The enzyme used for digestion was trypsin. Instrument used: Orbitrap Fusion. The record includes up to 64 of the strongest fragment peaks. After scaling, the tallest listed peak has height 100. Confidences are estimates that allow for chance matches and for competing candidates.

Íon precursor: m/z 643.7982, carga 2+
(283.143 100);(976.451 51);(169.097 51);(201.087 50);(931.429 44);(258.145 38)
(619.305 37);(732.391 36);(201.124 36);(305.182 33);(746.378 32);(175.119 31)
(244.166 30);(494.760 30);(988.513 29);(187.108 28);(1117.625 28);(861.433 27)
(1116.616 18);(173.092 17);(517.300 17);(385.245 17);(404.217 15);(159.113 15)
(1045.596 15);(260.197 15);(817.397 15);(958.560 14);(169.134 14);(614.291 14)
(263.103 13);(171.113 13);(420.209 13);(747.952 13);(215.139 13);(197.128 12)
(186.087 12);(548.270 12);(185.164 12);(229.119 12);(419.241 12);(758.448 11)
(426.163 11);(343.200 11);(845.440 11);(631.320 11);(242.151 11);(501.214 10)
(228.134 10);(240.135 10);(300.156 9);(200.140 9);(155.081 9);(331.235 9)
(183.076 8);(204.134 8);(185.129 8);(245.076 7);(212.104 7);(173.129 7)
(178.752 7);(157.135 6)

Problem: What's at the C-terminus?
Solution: Lysine, written K.

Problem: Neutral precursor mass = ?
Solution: That works out to 1285.582 Da: (m/z − 1.00728) × 2.

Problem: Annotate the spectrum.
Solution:
- y2-NH3, 187.108
- y2, 204.134
- a2, 283.143
- y3, 305.182
- y4, 420.209
- b3, 426.163
- y5, 548.270
- y6, 619.305
- y7, 732.391
- y8, 861.433
- y9, 976.451

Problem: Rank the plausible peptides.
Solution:
- YFDEIAQDTGK (0.99)

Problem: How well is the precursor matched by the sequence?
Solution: By calculation the m/z is 643.7986, which means an error of -0.6 ppm.

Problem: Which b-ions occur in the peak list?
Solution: b3.